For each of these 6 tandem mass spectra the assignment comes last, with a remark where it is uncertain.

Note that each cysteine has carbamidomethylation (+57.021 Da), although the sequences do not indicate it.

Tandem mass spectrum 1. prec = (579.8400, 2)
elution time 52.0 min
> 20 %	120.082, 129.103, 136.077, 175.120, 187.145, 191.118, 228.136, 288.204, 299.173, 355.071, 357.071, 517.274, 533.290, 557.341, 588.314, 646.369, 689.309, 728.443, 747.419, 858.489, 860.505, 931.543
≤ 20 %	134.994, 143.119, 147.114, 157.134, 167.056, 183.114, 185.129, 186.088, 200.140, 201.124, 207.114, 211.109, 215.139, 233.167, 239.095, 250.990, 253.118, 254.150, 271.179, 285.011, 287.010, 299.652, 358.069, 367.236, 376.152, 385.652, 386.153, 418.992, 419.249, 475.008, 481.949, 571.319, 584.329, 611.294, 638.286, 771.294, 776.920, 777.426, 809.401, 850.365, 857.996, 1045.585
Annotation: 175.12 (y1) | 288.20 (y2) | 419.25 (y3) | 533.29 (y4) | 646.37 (y5) | 747.42 (y6) | 860.51 (y7) | 931.54 (y8) | 1045.59 (y9) | 228.14 (b2) | 299.17 (b3) | 211.11 (b2-NH3) | 200.14 (a2) | 271.18 (a3) | 157.13 (AL-CO internal) | 185.13 (AL internal) | 186.09 (NA internal) | 187.15 (LT-CO internal) | 215.14 (LT internal)
Likeliest peptide: LNALTLNMIR
Certainty: 99%
Alternative assignments: none in contention
Error: +5.5 ppm; Share of listed intensity explained: 47%; Observed mass: 1157.665 Da

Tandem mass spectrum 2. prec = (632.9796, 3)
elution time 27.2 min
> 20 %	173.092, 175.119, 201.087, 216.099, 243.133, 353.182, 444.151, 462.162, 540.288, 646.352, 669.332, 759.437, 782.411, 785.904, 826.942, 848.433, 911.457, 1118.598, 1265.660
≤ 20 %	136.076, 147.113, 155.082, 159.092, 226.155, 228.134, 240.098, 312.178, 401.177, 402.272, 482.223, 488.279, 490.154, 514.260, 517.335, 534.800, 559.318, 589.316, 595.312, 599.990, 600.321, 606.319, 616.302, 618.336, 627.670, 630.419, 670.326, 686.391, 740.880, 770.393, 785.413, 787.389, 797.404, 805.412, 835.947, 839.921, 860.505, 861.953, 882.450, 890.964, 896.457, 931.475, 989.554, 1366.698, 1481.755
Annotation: 147.11 (y1) | 517.34 (y4) | 630.42 (y5) | 860.51 (y7) | 989.55 (y8) | 1118.60 (y9) | 1265.66 (y10) | 1366.70 (y11) | 740.88 (y12++) | 848.43 (y14++) | 201.09 (b2) | 839.92 (y14-NH3++) | 173.09 (a2)
Likeliest peptide: AESQNTFEETELELKK with an M+1 precursor
Certainty: 90%
Alternative assignments: none in contention
Share of listed intensity explained: 24%; Observed mass: 1895.917 Da (M+1 peak)

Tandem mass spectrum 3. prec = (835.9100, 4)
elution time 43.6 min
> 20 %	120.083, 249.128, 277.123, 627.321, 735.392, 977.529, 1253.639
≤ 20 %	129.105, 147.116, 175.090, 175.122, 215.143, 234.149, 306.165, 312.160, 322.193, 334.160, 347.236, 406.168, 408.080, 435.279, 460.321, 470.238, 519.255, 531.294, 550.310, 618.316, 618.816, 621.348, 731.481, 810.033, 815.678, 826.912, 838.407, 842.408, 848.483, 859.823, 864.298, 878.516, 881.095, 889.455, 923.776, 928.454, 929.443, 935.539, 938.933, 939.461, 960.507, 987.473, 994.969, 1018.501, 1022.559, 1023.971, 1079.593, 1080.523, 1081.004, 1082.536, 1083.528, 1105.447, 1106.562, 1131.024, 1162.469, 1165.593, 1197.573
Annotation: 175.12 (y1) | 322.19 (y2) | 435.28 (y3) | 550.31 (y4) | 621.35 (y5) | 735.39 (y6) | 848.48 (y7) | 977.53 (y8) | 1106.56 (y9) | 1253.64 (y10) | 627.32 (y10++) | 618.32 (y10-H2O++) | 406.17 (FEE internal) | 519.26 (FEEL internal) | 120.08 (imm. F) | 618.82 (y10-H2O++ isotope)
Likeliest peptide: IDSLYEGVDFYTSITRARFEELNADLFR
Certainty: 90%
Alternative assignments: none in contention
Error: -9.1 ppm; Share of listed intensity explained: 52%; Observed mass: 3339.611 Da

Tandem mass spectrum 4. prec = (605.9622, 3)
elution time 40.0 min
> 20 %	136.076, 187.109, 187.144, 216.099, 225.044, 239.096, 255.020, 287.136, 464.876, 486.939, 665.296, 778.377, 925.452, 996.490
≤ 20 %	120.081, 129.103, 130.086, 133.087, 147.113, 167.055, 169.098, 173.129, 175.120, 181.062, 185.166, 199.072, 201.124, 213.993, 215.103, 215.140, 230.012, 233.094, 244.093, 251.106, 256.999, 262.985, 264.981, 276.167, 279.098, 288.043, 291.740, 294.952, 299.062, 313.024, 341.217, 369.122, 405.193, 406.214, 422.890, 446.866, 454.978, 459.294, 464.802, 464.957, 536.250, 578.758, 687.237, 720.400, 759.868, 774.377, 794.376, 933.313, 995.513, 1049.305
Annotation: 175.12 (y1) | 276.17 (y2) | 536.25 (y4) | 665.30 (y5) | 778.38 (y6) | 925.45 (y7) | 996.49 (y8) | 287.14 (SQA internal) | 120.08 (imm. F)
Likeliest peptide: [Acetyl]-M[Oxidation]RMKSQAFIEMETR
Certainty: 60%
Alternative assignments: [Acetyl]-MRM[Oxidation]KSQAFIEMETR (prob. 30%)
Observed mass: 1814.865 Da

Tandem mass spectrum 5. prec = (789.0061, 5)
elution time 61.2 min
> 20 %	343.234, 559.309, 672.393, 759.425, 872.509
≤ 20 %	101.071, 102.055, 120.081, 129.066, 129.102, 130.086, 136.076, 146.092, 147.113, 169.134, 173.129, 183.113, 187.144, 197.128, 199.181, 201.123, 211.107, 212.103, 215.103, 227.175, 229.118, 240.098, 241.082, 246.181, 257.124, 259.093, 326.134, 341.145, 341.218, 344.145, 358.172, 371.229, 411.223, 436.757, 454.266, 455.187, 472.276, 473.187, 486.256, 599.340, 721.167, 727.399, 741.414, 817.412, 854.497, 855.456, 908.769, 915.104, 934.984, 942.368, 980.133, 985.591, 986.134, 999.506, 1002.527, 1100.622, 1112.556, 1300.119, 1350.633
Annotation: 147.11 (y1) | 246.18 (y2) | 343.23 (y3) | 472.28 (y4) | 559.31 (y5) | 672.39 (y6) | 759.43 (y7) | 872.51 (y8) | 436.76 (y8++) | 985.59 (y9) | 1100.62 (y10) | 986.13 (b23+++) | 129.10 (y1-H2O) | 130.09 (y1-NH3) | 454.27 (y4-H2O) | 741.41 (y7-H2O) | 854.50 (y8-H2O) | 999.51 (b15-NH3++) | 1112.56 (b17-NH3++) | 169.13 (PV-CO internal) | 173.13 (LS-CO internal) | 183.11 (LS-H2O internal) | 197.13 (PV internal) | 199.18 (IL-CO internal) | 201.12 (LS internal) | 215.10 (VD internal) | 227.18 (IL internal) | 229.12 (DL internal) | 241.08 (EE-H2O internal) | 257.12 (QQ internal) | 259.09 (EE internal) | 326.13 (EVD-H2O internal) | 341.15 (PEN internal) | 344.15 (EVD internal) | 371.23 (KLE internal) | 473.19 (EEVD internal) | 486.26 (KLED internal) | 101.07 (imm. Q) | 102.06 (imm. E) | 120.08 (imm. F)
Likeliest peptide: [Acetyl]-LCRKLEDLQQFQKREPENEEEVDILSLSEPVK
Certainty: 90%
Alternative assignments: none in contention
Error: +1.3 ppm; Share of listed intensity explained: 86%; Observed mass: 3939.994 Da

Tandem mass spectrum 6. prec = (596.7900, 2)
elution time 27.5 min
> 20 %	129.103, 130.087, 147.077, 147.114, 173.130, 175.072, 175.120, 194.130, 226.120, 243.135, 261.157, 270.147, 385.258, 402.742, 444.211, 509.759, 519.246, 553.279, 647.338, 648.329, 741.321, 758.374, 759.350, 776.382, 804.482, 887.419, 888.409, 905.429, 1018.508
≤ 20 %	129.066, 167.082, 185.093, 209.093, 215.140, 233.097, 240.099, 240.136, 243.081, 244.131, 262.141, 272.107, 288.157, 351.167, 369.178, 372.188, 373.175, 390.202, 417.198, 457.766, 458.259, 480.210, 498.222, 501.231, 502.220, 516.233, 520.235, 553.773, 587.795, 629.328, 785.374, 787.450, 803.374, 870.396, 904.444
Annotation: 147.11 (y1) | 261.16 (y2) | 390.20 (y3) | 519.25 (y4) | 647.34 (y5) | 776.38 (y6) | 905.43 (y7) | 1018.51 (y8) | 509.76 (y8++) | 553.28 (y9++) | 175.07 (b2) | 288.16 (b3) | 417.20 (b4) | 803.37 (b7) | 129.10 (y1-H2O) | 130.09 (y1-NH3) | 244.13 (y2-NH3) | 372.19 (y3-H2O) | 373.18 (y3-NH3) | 501.23 (y4-H2O) | 502.22 (y4-NH3) | 629.33 (y5-H2O) | 758.37 (y6-H2O) | 759.35 (y6-NH3) | 887.42 (y7-H2O) | 888.41 (y7-NH3) | 444.21 (y7-H2O++) | 270.15 (b3-H2O) | 785.37 (b7-H2O) | 147.08 (a2) | 587.80 (prec-H2O++) | 215.14 (IE-CO internal) | 243.14 (IE internal) | 516.23 (EQ[Deamidated]KE internal)
Likeliest peptide: SSIEQ[Deamidated]KEENK
Certainty: 99%
Alternative assignments: none in contention
Error: +3.0 ppm; Share of listed intensity explained: 64%; Observed mass: 1191.565 Da

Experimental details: The sample was sourced from Homo sapiens. Fragmented by HCD.